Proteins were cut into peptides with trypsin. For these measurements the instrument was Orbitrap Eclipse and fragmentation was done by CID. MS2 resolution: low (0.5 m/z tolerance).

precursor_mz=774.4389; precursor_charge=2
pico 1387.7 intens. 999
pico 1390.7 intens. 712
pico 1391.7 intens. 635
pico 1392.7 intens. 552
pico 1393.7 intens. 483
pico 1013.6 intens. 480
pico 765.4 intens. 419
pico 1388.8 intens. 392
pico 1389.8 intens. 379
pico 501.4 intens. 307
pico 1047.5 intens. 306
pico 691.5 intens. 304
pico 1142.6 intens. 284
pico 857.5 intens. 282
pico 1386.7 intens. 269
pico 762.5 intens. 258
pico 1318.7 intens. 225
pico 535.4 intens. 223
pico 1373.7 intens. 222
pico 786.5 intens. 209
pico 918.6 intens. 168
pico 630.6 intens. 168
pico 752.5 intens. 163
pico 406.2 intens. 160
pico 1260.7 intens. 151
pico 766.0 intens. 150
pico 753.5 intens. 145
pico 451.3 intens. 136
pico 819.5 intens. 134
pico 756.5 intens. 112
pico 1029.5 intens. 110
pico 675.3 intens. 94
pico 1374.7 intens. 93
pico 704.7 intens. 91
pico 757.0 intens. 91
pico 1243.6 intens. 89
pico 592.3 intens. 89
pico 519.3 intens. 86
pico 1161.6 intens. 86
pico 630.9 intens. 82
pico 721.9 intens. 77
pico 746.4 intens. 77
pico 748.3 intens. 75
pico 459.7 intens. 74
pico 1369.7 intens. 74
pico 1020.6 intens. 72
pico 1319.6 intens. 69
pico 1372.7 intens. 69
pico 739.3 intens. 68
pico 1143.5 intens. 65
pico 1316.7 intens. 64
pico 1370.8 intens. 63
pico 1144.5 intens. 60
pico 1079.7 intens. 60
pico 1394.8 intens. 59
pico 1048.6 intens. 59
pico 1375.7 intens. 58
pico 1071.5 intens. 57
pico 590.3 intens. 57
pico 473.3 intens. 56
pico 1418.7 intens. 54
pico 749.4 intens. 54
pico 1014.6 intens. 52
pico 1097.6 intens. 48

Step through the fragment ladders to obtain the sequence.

A neutral mass of 1546.863 Da follows from the precursor at m/z 774.4389 with charge 2+.

y series, read from the C-terminus, starting from water plus a proton (19.018):
y? 501.4: +482.4 = a gap, not read here
y? 630.6: +129.2 = E
y? 786.5: +155.9 = maybe R, or G + V; order not shown
y? 857.5: +71.0 = A
y? 1013.6: +156.1 = maybe R, or G + V; order not shown
y? 1142.6: +129.0 = E
MH+ - last y ion: 405.3 = T with the terminal +304.21

b series read N-terminus first; origin at a proton (1.007):
b1 406.2: +405.2 = T with the terminal +304.21
b2 535.4: +129.2 = E
b3 592.3: +56.9 = G
b4 691.5: +99.2 = V
b5 762.5: +71.0 = A
b6 819.5: +57.0 = G
b7 918.6: +99.1 = V
b8 1047.5: +128.9 = E
b9 1161.6: +114.1 = N
b10 1260.7: +99.1 = V
b11 1373.7: +113.0 = L/I
Interval from the last b ion to the full peptide (MH+ less H2O): 156.2 = R

The peptide that matches is (tmtpro)-TEGVAGVENVLR, with a calculated mass of 1546.864 Da. The masses do not tell L from I, so that choice is not read from the ladders.

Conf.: 99%
Matched peaks: [(406.2, "b1"), (501.4, "y4"), (535.4, "b2"), (592.3, "b3"), (630.6, "y5"), (691.5, "b4"), (762.5, "b5"), (765.4, "parent-H2O(2+)"), (786.5, "y7"), (819.5, "b6"), (857.5, "y8"), (918.6, "b7"), (1013.6, "y10"), (1014.6, "y10+i"), (1029.5, "b8-H2O"), (1047.5, "b8"), (1048.6, "b8+i"), (1142.6, "y11"), (1143.5, "y11+i"), (1161.6, "b9"), (1243.6, "b10-NH3"), (1260.7, "b10"), (1373.7, "b11"), (1374.7, "b11+i")]